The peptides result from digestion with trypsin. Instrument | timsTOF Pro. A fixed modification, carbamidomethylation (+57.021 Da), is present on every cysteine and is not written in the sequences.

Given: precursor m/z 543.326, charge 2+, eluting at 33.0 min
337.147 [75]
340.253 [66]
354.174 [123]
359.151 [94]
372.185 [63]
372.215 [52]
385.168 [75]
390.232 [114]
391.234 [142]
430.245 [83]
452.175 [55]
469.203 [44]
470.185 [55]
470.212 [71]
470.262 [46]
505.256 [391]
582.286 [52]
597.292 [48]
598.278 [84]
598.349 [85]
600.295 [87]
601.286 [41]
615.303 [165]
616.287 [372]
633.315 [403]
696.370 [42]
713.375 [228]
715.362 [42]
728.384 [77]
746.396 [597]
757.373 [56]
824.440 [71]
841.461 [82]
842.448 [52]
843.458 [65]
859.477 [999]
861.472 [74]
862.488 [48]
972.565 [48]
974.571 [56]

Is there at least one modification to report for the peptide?
No, none to report.

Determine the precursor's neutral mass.
(m/z − 1.00728) × 2 = 1084.637 Da.

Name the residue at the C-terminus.
Lysine [K].

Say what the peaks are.
390.232: y3 | 505.256: y4 | 633.315: y5 | 746.396: y6 | 859.477: y7 | 430.245: y7²⁺ | 972.565: y8 | 340.253: b3 | 372.215: y3-H2O | 615.303: y5-H2O | 616.287: y5-NH3 | 728.384: y6-H2O | 841.461: y7-H2O | 842.448: y7-NH3 | 359.151: int DKD | 372.185: int QDK

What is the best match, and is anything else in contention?
* LLLLQDKDK, 0.99

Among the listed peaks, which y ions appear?
y3, y4, y5, y6, y7 and y8.

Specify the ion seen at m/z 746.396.
The peak at m/z 746.396 is assigned to y6, which represents the last 6 residues (LQDKDK), charge 1+.

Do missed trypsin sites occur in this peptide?
Cleavage did not occur after K7; the total is 1.